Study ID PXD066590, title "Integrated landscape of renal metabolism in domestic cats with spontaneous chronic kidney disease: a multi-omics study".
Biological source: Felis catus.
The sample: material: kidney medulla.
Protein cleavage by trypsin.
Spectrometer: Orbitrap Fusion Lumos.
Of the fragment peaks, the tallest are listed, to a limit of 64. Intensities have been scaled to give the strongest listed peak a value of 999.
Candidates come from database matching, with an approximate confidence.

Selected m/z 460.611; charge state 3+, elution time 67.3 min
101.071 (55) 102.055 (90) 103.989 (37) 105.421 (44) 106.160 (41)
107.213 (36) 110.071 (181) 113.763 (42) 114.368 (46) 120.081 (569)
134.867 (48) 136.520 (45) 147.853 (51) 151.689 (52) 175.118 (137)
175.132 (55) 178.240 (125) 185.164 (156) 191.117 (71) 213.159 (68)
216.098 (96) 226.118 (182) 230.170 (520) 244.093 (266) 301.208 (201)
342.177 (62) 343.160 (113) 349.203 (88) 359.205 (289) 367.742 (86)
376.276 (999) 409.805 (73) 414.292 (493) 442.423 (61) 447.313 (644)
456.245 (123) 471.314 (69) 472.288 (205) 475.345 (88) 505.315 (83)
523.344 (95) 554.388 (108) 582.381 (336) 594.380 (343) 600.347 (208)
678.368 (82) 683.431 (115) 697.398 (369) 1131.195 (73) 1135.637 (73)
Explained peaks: 175.118 -> y1+; 359.205 -> y3+; 472.288 -> y4+; 600.347 -> y5+; 697.398 -> y6+; 349.203 -> y6++; 301.208 -> b1+; 414.292 -> b2+; 582.381 -> b4+; 683.431 -> b5+; 342.177 -> y3-NH3+; 554.388 -> a4+; 101.071 -> Q immonium; 230.170 -> cleaved tag
Best hit: [TMT6plex]-ALPATPQLPSR, confident, 99%
Molecular formula: C59[13C]4H107N16[15N]O17 | Monoisotopic mass: 1378.8135 Da | Matched intensity: 38% | Bond coverage: 8 of 10 | From protein: WAS/WASL interacting protein family member 1 (WIPF1, A0ABI7ZFY2) | Location: 428-438 | Organism: Felis catus | Measured neutral mass: 1378.811 Da | Stretches of unproven order: P3-A4, P9-S10